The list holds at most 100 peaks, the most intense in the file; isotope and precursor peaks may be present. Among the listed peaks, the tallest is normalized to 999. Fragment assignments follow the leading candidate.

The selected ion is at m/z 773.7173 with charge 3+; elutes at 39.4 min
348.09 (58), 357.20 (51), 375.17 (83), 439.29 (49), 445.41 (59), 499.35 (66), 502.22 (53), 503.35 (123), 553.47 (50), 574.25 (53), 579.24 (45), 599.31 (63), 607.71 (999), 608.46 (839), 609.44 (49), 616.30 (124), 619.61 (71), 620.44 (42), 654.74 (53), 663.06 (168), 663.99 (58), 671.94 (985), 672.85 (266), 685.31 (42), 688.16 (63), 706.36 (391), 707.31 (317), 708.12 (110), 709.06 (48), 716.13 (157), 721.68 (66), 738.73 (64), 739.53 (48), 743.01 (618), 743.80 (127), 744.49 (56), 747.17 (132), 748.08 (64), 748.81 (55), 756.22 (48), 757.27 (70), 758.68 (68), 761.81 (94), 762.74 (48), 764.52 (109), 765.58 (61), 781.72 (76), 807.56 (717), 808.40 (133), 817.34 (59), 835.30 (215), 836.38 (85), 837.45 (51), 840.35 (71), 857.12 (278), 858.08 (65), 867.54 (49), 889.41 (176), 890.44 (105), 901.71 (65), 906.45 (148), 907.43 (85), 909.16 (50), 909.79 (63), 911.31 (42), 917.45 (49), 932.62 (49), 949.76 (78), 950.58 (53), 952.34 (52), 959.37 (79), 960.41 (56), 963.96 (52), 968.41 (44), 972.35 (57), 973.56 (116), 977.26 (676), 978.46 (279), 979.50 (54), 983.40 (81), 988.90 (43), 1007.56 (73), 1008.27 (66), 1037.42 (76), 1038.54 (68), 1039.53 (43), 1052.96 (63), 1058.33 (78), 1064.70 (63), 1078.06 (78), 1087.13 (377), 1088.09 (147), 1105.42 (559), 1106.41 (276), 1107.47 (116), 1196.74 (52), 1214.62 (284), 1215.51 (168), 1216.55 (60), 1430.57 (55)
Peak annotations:
607.71  y10++
671.94  y11++
807.56  y14++
977.26  b9
743.01  y13++
1105.42  b10
706.36  b6
1087.13  b19++
1214.62  y10
978.46  b9 iso1
857.12  y15++
1106.41  b10 iso1
835.30  b7
889.41  y7
1215.51  y10 iso1
716.13  b13++
906.45  b8
616.30  y5
503.35  y4
890.44  y7 iso1
907.43  b8 iso1
836.38  b7 iso1
375.17  y3
959.37  b9-H2O
1007.56  y17++
817.34  b7-H2O
960.41  b9-H2O iso1
1430.57  b13
357.20  y3-H2O
Match: GFTDWVEAAQPDILC(+57.02)LQEVK
Confidence: near certain
Modifications: carbamidomethylation on C15; Formula: C104H159N25O33S; Monoisotopic mass: 2318.1253 Da; Share of listed intensity explained: 58%; Order not fixed by the main ion series: G1-T3, D4-W5, P11-I13, L14-C15, E18-V19

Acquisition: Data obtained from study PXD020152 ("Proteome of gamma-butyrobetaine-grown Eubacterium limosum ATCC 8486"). Organism(s): Eubacterium limosum. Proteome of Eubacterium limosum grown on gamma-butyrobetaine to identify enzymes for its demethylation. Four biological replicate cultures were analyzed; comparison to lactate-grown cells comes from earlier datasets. Recorded for this sample: strain: ATCC 8486; genome: CP019962.1; material: cells; treatment: gamma-butyrobetaine as growth substrate; dose: 50 mM; medium: defined anaerobic low salt medium. The protein sample was treated with trypsin for digestion. The instrument in this experiment was Orbitrap Fusion. Expect fragment mass errors of up to 0.5 m/z.